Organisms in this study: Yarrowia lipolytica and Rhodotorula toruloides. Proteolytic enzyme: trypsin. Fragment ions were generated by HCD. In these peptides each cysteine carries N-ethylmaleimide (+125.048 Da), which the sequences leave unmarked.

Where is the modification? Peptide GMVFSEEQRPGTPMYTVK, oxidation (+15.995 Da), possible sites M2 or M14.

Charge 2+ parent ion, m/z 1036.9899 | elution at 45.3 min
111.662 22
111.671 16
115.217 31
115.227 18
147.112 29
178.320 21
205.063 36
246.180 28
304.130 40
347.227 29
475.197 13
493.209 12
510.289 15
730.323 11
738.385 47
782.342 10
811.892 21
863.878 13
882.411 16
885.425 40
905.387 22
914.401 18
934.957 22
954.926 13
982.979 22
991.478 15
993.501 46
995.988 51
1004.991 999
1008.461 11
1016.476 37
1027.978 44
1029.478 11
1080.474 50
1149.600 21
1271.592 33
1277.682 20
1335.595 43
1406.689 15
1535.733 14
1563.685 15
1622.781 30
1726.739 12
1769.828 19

The modification lies on M2, hence GM(+15.99)VFSEEQRPGTPMYTVK. The assignment to M2 agrees with y6 at 738.385, y9 at 993.501 and b9 at 1080.474, while the assignment to M14 does not.

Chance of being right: 99%
Fragment assignments: y1 = 147.11, b2 = 205.06, y2 = 246.18, b3 = 304.13, y3 = 347.23, internal-TPMY = 493.21, y4 = 510.29, y6 = 738.39, b14^2+ = 782.34, y14^2+ = 811.89, b15^2+ = 863.88, y15^2+ = 885.43, b16-H2O^2+ = 905.39, b16^2+ = 914.40, y16^2+ = 934.96, b17-H2O^2+ = 954.93, y9 = 993.50, p-CH4SO^2+ = 1004.99, b9-CH4SO = 1016.48, p-H2O^2+ = 1027.98, b9 = 1080.47, y10 = 1149.60, b12-CH4SO = 1271.59, b12 = 1335.60, y12 = 1406.69, y13 = 1535.73, b14 = 1563.69, y14 = 1622.78, b15 = 1726.74, y15 = 1769.83